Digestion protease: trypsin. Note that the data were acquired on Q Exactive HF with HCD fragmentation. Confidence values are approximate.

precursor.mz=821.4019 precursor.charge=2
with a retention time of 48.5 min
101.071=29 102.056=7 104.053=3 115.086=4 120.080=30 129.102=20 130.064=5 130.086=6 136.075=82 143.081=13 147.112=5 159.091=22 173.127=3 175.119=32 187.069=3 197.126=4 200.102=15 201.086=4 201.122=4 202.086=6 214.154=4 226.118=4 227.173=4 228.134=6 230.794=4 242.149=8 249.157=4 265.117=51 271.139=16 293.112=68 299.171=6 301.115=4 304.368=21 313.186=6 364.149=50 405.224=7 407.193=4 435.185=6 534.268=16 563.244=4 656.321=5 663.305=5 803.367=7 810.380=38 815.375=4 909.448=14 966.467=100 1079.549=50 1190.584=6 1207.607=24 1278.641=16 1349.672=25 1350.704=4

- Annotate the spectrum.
  175.119	y1+
405.224	y3+
534.268	y4+
663.305	y5+
810.380	y6+
909.448	y7+
966.467	y8+
1079.549	y9+
1207.607	y10+
1278.641	y11+
1349.672	y12+
293.112	b2+
364.149	b3+
435.185	b4+
563.244	b5+
1190.584	y10-NH3+
265.117	a2+
407.193	a4+
115.086	int(AA-CO)
143.081	int(AA)
200.102	int(AQ)
201.086	int(EA)
214.154	int(QL-CO)
242.149	int(QL)
271.139	int(AAQ)
299.171	int(QLG)
313.186	int(AQL)
101.071	Q immonium
102.056	E immonium
104.053	M immonium
120.080	F immonium
136.075	Y immonium

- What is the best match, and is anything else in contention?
  YEAAQLGVFEEMVR (high, 99%)

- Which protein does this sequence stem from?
  isoleucine--tRNA ligase (PCOR1329_LOCUS63951, A0ABN9W8I5, Prorocentrum cordatum), residues 97 to 110.

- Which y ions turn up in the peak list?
  y1, y3, y4, y5, y6, y7, y8, y9, y10, y11 and y12.

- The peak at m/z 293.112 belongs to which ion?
  Peak m/z 293.112 -> b2+: the first 2 residues (YE), charge 1+.

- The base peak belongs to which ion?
  m/z 966.467 is y8+: the last 8 residues (GVFEEMVR), charge 1+.